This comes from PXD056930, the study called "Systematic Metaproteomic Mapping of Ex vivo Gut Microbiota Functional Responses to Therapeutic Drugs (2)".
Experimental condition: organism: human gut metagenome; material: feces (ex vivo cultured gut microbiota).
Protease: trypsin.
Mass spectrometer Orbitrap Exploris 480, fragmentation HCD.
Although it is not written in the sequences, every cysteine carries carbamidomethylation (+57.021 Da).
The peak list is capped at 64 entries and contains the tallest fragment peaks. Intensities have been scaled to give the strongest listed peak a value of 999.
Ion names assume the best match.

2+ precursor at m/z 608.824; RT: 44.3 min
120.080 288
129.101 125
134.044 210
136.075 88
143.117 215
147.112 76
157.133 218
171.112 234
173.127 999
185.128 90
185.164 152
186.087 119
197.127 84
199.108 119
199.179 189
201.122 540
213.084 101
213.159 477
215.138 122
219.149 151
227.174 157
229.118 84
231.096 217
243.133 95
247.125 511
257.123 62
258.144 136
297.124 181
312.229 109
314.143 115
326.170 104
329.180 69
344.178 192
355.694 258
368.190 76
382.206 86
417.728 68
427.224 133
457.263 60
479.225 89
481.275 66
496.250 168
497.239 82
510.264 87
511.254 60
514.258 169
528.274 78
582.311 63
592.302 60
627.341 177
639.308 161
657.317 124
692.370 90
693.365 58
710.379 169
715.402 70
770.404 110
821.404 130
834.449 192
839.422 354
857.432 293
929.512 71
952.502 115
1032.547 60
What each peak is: 134.044 = y(1), 247.125 = y(2), 201.122 = b(2), 258.144 = b(3), 329.180 = b(4), 514.258 = b(6), 627.341 = b(7), 857.432 = b(9), 229.118 = y(2)-H2O, 368.190 = b(5)-H2O, 496.250 = b(6)-H2O, 710.379 = b(8)-H2O, 839.422 = b(9)-H2O, 952.502 = b(10)-H2O, 173.127 = a(2), 186.087 = int GAG, 257.123 = int AGQ, 314.143 = int GAGQ, 326.170 = int ITE-H2O, 344.178 = int ITE, 457.263 = int ITEI
Putative IDs:
1) TVGAGQITEIID 0.50
2) TVGAGQITELLD 0.50